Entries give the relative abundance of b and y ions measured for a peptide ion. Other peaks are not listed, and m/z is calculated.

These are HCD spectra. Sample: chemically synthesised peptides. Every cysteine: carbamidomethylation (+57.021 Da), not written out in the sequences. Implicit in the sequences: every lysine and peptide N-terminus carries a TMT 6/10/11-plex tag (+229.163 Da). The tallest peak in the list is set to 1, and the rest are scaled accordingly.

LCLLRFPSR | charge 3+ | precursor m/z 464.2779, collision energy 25
729.453/0.11 (b4)
616.369/0.47 (b3)
608.857/1.00 (b8++)
565.341/0.04 (b7++)
524.790/0.10 (y8++)
516.815/0.22 (b6++)
506.272/0.47 (y4)
503.285/0.31 (b2)
443.281/0.47 (b5++)
388.232/0.03 (y6++)
359.204/0.30 (y3)
343.254/0.04 (b1)
331.690/0.05 (y5++)
253.640/0.09 (y4++)
180.106/0.03 (y3++)
175.119/0.46 (y1)

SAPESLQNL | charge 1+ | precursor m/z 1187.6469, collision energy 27
1056.552/0.67 (b8)
942.509/1.00 (b7)
871.452/0.34 (y8)
814.451/0.92 (b6)
800.415/0.87 (y7)
701.367/0.52 (b5)
614.335/0.61 (b4)
574.320/0.03 (y5)
487.287/0.02 (y4)
485.292/0.05 (b3)
388.239/0.92 (b2)
374.203/0.05 (y3)
317.202/0.18 (b1)

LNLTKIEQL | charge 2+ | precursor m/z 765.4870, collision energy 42
1187.720/0.14 (y8)
1073.677/0.09 (y7)
1028.687/0.04 (b5)
960.593/0.18 (y6)
859.545/0.21 (y5)
699.940/0.13 (b8++)
671.429/0.44 (b4)
635.910/0.44 (b7++)
571.389/0.43 (b6++)
570.381/0.49 (b3)
514.847/0.64 (b5++)
457.297/1.00 (b2)
343.254/0.87 (b1)
260.160/0.03 (y2)
132.102/0.03 (y1)

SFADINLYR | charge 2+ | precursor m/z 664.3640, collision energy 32
1153.609/0.21 (b8)
1011.526/0.13 (y8)
990.546/0.33 (b7)
877.462/0.48 (b6)
864.457/0.15 (y7)
763.419/0.15 (b5)
678.393/0.96 (y5)
650.335/1.00 (b4)
535.308/0.07 (b3)
464.271/0.13 (b2)
451.266/0.07 (y3)
317.202/0.16 (b1)
175.119/0.49 (y1)

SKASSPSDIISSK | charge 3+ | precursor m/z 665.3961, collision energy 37
1444.841/0.01 (b10)
1331.757/0.02 (b9)
1249.684/0.01 (y10)
1218.673/0.08 (b8)
1162.652/0.02 (y9)
1075.620/0.06 (y8)
978.567/0.02 (y7)
891.535/0.06 (y6)
832.529/0.02 (b4)
776.508/0.11 (y5)
766.440/0.01 (b11++)
745.497/0.01 (b3)
722.924/0.07 (b10++)
674.460/0.01 (b2)
666.382/0.21 (b9++)
663.424/0.21 (y4)
609.840/1.00 (b8++)
552.327/0.05 (b7++)
550.340/0.38 (y3)
463.308/0.10 (y2)
460.284/0.12 (b5++)
416.768/0.08 (b4++)
376.276/0.09 (y1)
373.252/0.03 (b3++)
337.734/0.03 (b2++)
317.202/0.01 (b1)

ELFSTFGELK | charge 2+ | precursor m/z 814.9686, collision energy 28
1270.724/0.56 (y9)
1253.661/0.39 (b9)
1157.640/0.84 (y8)
1140.578/0.56 (b8)
1011.535/0.15 (b7)
1010.572/0.68 (y7)
954.513/0.37 (b6)
923.540/0.45 (y6)
822.492/0.69 (y5)
807.445/0.54 (b5)
706.397/0.45 (b4)
675.424/0.71 (y4)
619.365/0.80 (b3)
618.402/0.17 (y3)
489.360/0.79 (y2)
472.297/0.81 (b2)
376.276/0.82 (y1)
359.213/1.00 (b1)

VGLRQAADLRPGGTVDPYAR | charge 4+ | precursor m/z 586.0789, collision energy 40
1040.605/0.02 (b8)
1032.511/0.07 (y10)
935.458/0.03 (y9)
918.518/0.04 (b16++)
878.437/0.01 (y8)
843.932/0.01 (y16++)
811.470/0.02 (b14++)
779.902/0.02 (y15++)
744.384/0.01 (y14++)
720.367/0.01 (y6)
651.352/0.15 (y12++)
645.032/0.03 (b17+++)
621.299/0.03 (y5)
612.681/0.42 (b16+++)
577.348/0.04 (b9++)
574.339/0.03 (b15+++)
541.316/0.03 (b14+++)
520.806/0.50 (b8++)
516.759/0.02 (y10++)
506.272/1.00 (y4)
499.344/0.08 (b3)
463.293/0.03 (b7++)
437.268/0.03 (b10+++)
427.774/0.02 (b6++)
409.219/0.02 (y3)
392.256/0.02 (b5++)
386.260/0.09 (b2)
329.239/0.05 (b1)
328.226/0.10 (b4++)
253.640/0.02 (y4++)
246.156/0.03 (y2)
175.119/0.22 (y1)

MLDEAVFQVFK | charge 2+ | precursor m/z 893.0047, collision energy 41
1424.799/0.03 (y10)
1409.734/0.01 (b10)
1311.715/0.03 (y9)
1262.665/0.05 (b9)
1196.688/0.05 (y8)
1163.597/0.21 (b8)
1067.645/0.06 (y7)
1035.538/0.24 (b7)
996.608/0.07 (y6)
897.540/0.26 (y5)
888.470/0.57 (b6)
789.401/0.99 (b5)
750.471/0.18 (y4)
718.364/0.80 (b4)
622.413/0.25 (y3)
589.322/1.00 (b3)
523.344/0.55 (y2)
474.295/0.24 (b2)
376.276/0.50 (y1)
361.211/0.64 (b1)